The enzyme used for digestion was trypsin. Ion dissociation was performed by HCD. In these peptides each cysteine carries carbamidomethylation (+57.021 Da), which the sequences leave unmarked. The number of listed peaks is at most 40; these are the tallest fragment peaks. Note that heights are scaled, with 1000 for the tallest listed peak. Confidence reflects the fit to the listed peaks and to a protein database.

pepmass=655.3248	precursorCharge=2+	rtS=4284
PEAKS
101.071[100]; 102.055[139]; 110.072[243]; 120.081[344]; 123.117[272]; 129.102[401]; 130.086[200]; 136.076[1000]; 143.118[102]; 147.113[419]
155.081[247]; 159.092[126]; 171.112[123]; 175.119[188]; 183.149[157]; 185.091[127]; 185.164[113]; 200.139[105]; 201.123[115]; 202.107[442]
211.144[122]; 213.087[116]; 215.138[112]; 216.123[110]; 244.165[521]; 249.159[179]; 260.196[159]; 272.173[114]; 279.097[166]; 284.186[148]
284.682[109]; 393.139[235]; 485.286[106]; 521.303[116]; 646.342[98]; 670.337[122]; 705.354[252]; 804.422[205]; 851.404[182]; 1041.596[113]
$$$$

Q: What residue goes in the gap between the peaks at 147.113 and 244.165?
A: Delta = 97.052; match: proline (P) (residue mass 97.053).

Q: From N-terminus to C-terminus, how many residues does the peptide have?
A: It contains 11 residues.

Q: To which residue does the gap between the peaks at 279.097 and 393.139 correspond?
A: The residue mass of asparagine (N) is 114.043, which matches the gap of 114.042.

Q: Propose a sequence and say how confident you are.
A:
1. YDNLVAQFDPK - very strong

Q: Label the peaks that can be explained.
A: 147.113 -> y1+ | 244.165 -> y2+ | 705.354 -> y6+ | 804.422 -> y7+ | 279.097 -> b2+ | 393.139 -> b3+ | 129.102 -> y1-H2O+ | 130.086 -> y1-NH3+ | 143.118 -> internal VA-CO | 171.112 -> internal VA | 185.091 -> internal DP-CO | 213.087 -> internal DP | 101.071 -> imm Q | 120.081 -> imm F | 136.076 -> imm Y

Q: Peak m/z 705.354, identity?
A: The ion y6+ accounts for m/z 705.354: the last 6 residues (AQFDPK), charge 1+.

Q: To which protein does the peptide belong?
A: Histidine--tRNA ligase, mitochondrial (Hars2, Q99KK9), residues 363 to 373.